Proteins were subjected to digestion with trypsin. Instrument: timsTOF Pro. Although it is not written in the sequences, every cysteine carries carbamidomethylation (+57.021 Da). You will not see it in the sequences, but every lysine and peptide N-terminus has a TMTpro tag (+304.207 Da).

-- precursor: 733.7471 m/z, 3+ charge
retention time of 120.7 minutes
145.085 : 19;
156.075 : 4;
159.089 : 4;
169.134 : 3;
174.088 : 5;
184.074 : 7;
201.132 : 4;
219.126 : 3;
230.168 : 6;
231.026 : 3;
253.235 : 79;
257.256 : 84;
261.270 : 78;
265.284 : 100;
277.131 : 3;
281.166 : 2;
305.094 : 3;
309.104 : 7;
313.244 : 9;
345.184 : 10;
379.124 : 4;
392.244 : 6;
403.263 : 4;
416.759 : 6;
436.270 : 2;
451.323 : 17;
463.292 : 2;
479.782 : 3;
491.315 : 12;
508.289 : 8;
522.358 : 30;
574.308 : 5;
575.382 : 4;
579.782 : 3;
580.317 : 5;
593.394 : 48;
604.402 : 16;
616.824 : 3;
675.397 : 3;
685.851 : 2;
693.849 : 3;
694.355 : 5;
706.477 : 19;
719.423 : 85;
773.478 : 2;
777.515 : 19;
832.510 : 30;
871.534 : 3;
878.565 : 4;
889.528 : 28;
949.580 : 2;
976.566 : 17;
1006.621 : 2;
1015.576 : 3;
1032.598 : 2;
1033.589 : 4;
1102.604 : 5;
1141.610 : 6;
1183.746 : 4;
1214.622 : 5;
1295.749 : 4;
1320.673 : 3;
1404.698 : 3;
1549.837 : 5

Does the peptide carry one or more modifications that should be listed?
None.

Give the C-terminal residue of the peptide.
Lysine, K.

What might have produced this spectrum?
SVLDLGSGCGATAIAAK
ID confidence: 99%

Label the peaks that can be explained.
305.094 is int SGC, 392.244 is b1, 451.323 is y1, 491.315 is b2, 522.358 is y2, 575.382 is y3-H2O, 593.394 is y3, 604.402 is b3, 706.477 is y4, 719.423 is b4, 777.515 is y5, 832.510 is b5, 878.565 is y6, 889.528 is b6, 976.566 is b7, 1006.621 is y8, 1015.576 is b8-H2O, 1033.589 is b8, 1404.698 is b12-H2O